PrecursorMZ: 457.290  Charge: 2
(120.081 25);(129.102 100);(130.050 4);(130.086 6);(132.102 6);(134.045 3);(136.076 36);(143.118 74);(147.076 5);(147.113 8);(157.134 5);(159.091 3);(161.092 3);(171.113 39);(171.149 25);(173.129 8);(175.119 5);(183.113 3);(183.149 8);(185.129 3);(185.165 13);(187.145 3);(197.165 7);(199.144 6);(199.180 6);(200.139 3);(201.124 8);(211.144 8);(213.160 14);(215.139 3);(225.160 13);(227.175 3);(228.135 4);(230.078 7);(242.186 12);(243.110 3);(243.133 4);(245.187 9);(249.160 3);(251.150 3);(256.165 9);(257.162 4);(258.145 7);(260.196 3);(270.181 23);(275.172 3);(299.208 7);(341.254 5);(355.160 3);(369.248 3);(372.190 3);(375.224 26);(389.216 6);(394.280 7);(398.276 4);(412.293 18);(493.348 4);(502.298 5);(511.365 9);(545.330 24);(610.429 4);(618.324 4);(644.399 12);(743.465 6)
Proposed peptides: {"GIVVGIKLD": 0.95}
Modified residues: none
Molecular formula: C42H76N10O12
Backbone bonds with an ion: 5 of 8
Protein match: Fructose-bisphosphate aldolase B (Aldob, Q91Y97)
Location: 102-110
Neutral mass: 912.565 Da
Peak assignments:
134.045: y1
375.224: y3
545.330: y5
644.399: y6
743.465: y7
171.113: b2
270.181: b3
369.248: b4
143.118: a2
242.186: a3
341.254: a4
256.165: internal-VVG
299.208: internal-GIK
398.276: internal-VGIK
412.293: internal-GIKL

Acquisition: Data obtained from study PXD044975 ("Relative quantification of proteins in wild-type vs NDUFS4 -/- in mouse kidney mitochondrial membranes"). Source species: Mus musculus. Sample conditions: material: kidney mitochondrial membranes; genotype: Ndufs4 knockout (-/-); health: Leigh syndrome model; time: age 4-5 weeks. Enzymatic digestion was performed using trypsin. Data were collected with HCD fragmentation on Q Exactive HF.